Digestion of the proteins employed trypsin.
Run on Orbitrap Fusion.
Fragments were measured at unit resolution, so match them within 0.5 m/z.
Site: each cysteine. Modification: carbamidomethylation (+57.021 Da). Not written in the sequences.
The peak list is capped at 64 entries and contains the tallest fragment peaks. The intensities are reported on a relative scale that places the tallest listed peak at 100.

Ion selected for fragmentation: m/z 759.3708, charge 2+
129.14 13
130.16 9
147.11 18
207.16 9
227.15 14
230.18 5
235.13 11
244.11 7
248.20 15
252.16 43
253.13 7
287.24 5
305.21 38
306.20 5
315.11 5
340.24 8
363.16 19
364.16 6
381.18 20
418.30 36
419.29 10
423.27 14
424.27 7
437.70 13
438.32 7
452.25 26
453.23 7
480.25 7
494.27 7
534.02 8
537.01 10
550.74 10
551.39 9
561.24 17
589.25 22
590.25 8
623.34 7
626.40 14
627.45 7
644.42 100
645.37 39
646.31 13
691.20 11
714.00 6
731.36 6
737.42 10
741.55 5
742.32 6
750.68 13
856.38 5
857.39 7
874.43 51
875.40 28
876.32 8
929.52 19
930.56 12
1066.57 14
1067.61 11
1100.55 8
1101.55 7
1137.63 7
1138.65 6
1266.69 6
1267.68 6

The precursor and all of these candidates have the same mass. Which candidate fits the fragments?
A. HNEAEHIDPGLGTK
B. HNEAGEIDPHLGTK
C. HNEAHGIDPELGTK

C, HNEAHGIDPELGTK. Matched b and y fragment ions: 14 for A, 14 for B and 20 for C.

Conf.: very strong, 99%
Peak annotations: 147.11 (y1) | 248.20 (y2) | 305.21 (y3) | 418.30 (y4) | 644.42 (y6) | 929.52 (y9) | 1066.57 (y10) | 534.02 (y10^2) | 1137.63 (y11) | 1266.69 (y12) | 691.20 (y13^2) | 252.16 (b2) | 381.18 (b3) | 452.25 (b4) | 589.25 (b5) | 646.31 (b6) | 874.43 (b8) | 437.70 (b8^2) | 1100.55 (b10) | 550.74 (b10^2) | 129.14 (y1-H2O) | 230.18 (y2-H2O) | 287.24 (y3-H2O) | 626.40 (y6-H2O) | 235.13 (b2-NH3) | 363.16 (b3-H2O) | 856.38 (b8-H2O) | 857.39 (b8-NH3) | 561.24 (a5) | 731.36 (a7) | 750.68 (parent-H2O^2) | 419.29 (y4 isotope) | 453.23 (b4 isotope) | 590.25 (b5 isotope) | 645.37 (y6 isotope) | 875.40 (b8 isotope) | 930.56 (y9 isotope) | 1067.61 (y10 isotope) | 1101.55 (b10 isotope) | 1138.65 (y11 isotope)